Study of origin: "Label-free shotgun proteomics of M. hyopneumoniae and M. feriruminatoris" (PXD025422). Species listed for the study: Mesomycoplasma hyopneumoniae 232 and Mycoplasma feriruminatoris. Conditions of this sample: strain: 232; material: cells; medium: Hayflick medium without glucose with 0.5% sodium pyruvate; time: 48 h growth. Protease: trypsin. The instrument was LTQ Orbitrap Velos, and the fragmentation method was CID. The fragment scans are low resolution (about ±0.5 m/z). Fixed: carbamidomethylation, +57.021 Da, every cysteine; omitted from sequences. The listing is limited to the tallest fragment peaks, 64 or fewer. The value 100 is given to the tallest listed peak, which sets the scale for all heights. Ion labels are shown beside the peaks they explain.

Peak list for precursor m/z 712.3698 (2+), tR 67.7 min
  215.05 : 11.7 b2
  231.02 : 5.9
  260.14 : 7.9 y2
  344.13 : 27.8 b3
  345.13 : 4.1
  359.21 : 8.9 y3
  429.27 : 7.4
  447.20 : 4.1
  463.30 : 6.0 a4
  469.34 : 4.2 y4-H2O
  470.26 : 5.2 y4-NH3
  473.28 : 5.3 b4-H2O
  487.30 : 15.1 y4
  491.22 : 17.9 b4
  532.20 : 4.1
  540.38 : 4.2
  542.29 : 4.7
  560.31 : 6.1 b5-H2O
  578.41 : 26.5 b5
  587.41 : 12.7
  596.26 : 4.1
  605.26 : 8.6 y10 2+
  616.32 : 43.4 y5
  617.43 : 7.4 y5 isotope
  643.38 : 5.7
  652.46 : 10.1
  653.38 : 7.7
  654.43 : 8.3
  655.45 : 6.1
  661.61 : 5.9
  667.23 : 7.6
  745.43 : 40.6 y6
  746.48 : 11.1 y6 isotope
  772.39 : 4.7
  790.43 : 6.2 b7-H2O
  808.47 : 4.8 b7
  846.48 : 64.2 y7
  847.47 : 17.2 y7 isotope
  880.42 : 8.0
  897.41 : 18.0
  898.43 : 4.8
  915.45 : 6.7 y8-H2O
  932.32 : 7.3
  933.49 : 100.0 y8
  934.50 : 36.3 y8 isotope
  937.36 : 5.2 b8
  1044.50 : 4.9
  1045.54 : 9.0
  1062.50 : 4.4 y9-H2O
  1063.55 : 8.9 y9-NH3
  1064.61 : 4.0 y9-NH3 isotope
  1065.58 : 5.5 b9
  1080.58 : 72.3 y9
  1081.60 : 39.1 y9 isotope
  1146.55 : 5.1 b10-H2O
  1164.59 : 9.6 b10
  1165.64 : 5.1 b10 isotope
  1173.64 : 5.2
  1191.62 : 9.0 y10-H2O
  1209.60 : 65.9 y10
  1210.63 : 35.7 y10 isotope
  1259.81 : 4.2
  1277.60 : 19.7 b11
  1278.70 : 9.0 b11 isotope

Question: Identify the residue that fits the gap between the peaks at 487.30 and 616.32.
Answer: A gap of 129.02 fits glutamate (E), residue mass 129.04.

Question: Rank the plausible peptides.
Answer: TLEFSTEEQVIK [confident, 99%]

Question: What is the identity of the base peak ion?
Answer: Peak m/z 933.49 -> y8: the last 8 residues (STEEQVIK), charge 1+.

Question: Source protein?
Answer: Phosphoenolpyruvate-protein phosphotransferase (ptsI, Q600I5, Mesomycoplasma hyopneumoniae), residues 556 to 567.

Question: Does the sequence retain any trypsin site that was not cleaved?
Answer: Zero.

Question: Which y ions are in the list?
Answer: y2, y3, y4, y5, y6, y7, y8, y9 and y10.